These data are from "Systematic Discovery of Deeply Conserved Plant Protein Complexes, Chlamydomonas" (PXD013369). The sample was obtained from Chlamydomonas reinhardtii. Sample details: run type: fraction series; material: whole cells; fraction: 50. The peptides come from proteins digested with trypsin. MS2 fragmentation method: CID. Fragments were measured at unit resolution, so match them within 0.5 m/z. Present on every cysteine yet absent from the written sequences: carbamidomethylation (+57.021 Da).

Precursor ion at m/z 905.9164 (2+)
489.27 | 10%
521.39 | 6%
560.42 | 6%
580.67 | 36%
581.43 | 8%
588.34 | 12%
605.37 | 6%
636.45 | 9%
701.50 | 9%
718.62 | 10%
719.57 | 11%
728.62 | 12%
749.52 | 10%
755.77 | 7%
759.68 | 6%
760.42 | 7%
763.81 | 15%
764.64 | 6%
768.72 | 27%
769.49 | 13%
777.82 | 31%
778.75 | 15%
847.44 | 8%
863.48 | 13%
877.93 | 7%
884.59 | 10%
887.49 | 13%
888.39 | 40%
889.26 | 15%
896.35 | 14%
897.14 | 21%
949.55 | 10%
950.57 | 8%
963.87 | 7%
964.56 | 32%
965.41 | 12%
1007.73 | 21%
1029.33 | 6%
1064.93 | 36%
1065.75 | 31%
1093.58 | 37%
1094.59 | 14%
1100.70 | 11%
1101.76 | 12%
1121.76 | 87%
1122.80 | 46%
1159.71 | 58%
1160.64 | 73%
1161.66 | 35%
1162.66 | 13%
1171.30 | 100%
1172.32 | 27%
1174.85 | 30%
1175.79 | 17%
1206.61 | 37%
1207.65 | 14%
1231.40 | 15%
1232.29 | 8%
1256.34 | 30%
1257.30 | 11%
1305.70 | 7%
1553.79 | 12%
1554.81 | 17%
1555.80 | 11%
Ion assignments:
- y9+, 1093.58
- y10+, 1206.61
- y8+, 964.56
- precursor-H2O++, 897.14
- y9+ isotope, 1094.59
- y10+ isotope, 1207.65
- y7+, 863.48
- y8+ isotope, 965.41
- b5-NH3+, 588.34
- b4-NH3+, 489.27
- y6+, 749.52
- b6+, 718.62
- y5+, 636.45
- b6-NH3+, 701.50
- b7+, 847.44
- y11+, 1305.70
- y4+, 521.39
- b5+, 605.37
What it could be: {"QDFDVIETNLDNTMR": "90%"}
Modified residues: none
Formula: C75H119N21O29S
Mass error: -1.1 ppm
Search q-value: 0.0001
From protein: Flagellar associated protein (CHLRE_16g668150v5, A0A2K3CUF3)
Residues: 144-158
Stretches of unproven order: Q1-D4, N12-R15